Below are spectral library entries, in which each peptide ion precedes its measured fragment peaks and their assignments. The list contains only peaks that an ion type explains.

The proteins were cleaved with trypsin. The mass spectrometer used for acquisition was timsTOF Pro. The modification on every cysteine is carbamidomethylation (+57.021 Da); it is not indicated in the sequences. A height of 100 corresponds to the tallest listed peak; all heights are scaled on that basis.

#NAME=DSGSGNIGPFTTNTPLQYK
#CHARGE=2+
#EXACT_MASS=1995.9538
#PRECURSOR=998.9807
MZ | rel_int | label
:-: | :-: | :-:
259.103 | 2 | int SGN
310.171 | 8 | y2
500.174 | 3 | b6-H2O
501.157 | 10 | b6-NH3
518.184 | 12 | b6
603.272 | 9 | a7
613.247 | 28 | b7-H2O
631.266 | 41 | b7
648.367 | 29 | y5
670.281 | 3 | b8-H2O
671.261 | 8 | b8-NH3
683.857 | 2 | y12++
688.287 | 17 | b8
797.412 | 4 | y14++
863.458 | 4 | y7
888.948 | 2 | y17-H2O++
915.378 | 4 | b10-NH3
932.411 | 4 | b10
964.497 | 5 | y8
989.964 | 11 | p-H2O++
1033.455 | 3 | b11
1065.559 | 4 | y9
1309.678 | 15 | y11
1366.690 | 11 | y12
1367.705 | 11 | y12 iso1
1650.843 | 8 | y15
1996.955 | 100 | p
END
Conf.: firm

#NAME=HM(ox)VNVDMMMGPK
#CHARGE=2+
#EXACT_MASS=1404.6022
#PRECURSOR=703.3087
MZ | rel_int | label
:-: | :-: | :-:
285.099 | 3 | b2
301.185 | 6 | y3
320.169 | 2 | b3-CH4SO
432.224 | 2 | y4
498.209 | 3 | b4
533.278 | 2 | b5-CH4SO
563.270 | 4 | y5
648.305 | 2 | b6-CH4SO
712.311 | 3 | b6
809.332 | 11 | y7
843.346 | 3 | b7
908.398 | 2 | y8
1022.446 | 2 | y9
1105.444 | 1 | b9
1121.516 | 6 | y10
1268.541 | 3 | y11
1405.604 | 100 | p
END
Conf.: firm

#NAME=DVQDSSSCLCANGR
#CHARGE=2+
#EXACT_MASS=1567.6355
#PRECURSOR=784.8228
MZ | rel_int | label
:-: | :-: | :-:
232.141 | 9 | y2
244.091 | 8 | int QD
343.163 | 18 | b3
346.181 | 32 | y3
417.219 | 34 | y4
458.189 | 18 | b4
527.212 | 15 | b5-H2O
545.219 | 14 | b5
577.250 | 100 | y5
614.241 | 18 | b6-H2O
632.252 | 12 | b6
668.767 | 29 | y12-H2O++
677.784 | 58 | y12++
690.333 | 91 | y6
775.818 | 13 | p-H2O++
850.364 | 52 | y7
937.394 | 88 | y8
1024.427 | 34 | y9
1111.458 | 50 | y10
1152.436 | 6 | b10
1223.464 | 8 | b11
1226.482 | 23 | y11
1354.547 | 20 | y12
END
Conf.: firm